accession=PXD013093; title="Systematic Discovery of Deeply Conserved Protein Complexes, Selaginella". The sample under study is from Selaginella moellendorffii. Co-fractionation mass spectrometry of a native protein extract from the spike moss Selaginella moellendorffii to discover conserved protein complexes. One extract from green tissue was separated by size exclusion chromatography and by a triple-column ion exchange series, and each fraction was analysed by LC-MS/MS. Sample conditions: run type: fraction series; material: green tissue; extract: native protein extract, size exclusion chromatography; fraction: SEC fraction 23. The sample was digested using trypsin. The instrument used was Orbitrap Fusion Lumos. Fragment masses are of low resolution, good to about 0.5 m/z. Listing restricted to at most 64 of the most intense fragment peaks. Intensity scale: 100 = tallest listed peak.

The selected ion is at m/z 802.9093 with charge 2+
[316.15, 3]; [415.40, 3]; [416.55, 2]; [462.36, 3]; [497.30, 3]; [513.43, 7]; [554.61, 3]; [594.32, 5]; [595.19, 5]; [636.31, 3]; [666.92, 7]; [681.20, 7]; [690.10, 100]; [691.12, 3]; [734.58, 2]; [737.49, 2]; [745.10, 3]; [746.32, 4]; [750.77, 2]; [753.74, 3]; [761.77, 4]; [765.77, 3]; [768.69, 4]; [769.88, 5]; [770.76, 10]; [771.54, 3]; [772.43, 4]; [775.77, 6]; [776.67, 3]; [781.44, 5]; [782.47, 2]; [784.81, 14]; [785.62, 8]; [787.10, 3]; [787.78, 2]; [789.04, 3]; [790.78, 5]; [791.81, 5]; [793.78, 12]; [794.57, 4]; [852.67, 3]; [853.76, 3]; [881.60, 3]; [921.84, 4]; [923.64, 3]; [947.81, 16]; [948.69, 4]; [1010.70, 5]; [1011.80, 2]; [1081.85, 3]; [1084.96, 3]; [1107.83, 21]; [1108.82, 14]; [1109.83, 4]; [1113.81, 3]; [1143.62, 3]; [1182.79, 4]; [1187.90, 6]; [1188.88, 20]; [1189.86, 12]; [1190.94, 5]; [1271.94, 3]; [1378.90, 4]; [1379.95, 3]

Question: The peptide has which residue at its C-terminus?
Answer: That is arginine (R).

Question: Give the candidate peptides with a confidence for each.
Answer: IIPVTAENM(ox)SATWR
Match confidence: 99%

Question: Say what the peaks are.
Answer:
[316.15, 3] unknown; [415.40, 3] unknown; [416.55, 2] unknown; [462.36, 3] y_3; [497.30, 3] unknown; [513.43, 7] unknown; [554.61, 3] unknown; [594.32, 5] unknown; [595.19, 5] unknown; [636.31, 3] unknown; [666.92, 7] unknown; [681.20, 7] unknown; [690.10, 100] y_12++; [691.12, 3] unknown; [734.58, 2] unknown; [737.49, 2] unknown; [745.10, 3] unknown; [746.32, 4] unknown; [750.77, 2] unknown; [753.74, 3] unknown; [761.77, 4] unknown; [765.77, 3] unknown; [768.69, 4] unknown; [769.88, 5] unknown; [770.76, 10] unknown; [771.54, 3] unknown; [772.43, 4] unknown; [775.77, 6] unknown; [776.67, 3] unknown; [781.44, 5] unknown; [782.47, 2] unknown; [784.81, 14] unknown; [785.62, 8] unknown; [787.10, 3] unknown; [787.78, 2] unknown; [789.04, 3] unknown; [790.78, 5] unknown; [791.81, 5] unknown; [793.78, 12] precursor-H2O++; [794.57, 4] unknown; [852.67, 3] unknown; [853.76, 3] unknown; [881.60, 3] y_7; [921.84, 4] unknown; [923.64, 3] unknown; [947.81, 16] unknown; [948.69, 4] unknown; [1010.70, 5] y_8; [1011.80, 2] y_8 isotope; [1081.85, 3] unknown; [1084.96, 3] unknown; [1107.83, 21] unknown; [1108.82, 14] unknown; [1109.83, 4] unknown; [1113.81, 3] unknown; [1143.62, 3] unknown; [1182.79, 4] y_10; [1187.90, 6] unknown; [1188.88, 20] unknown; [1189.86, 12] unknown; [1190.94, 5] unknown; [1271.94, 3] unknown; [1378.90, 4] y_12; [1379.95, 3] y_12 isotope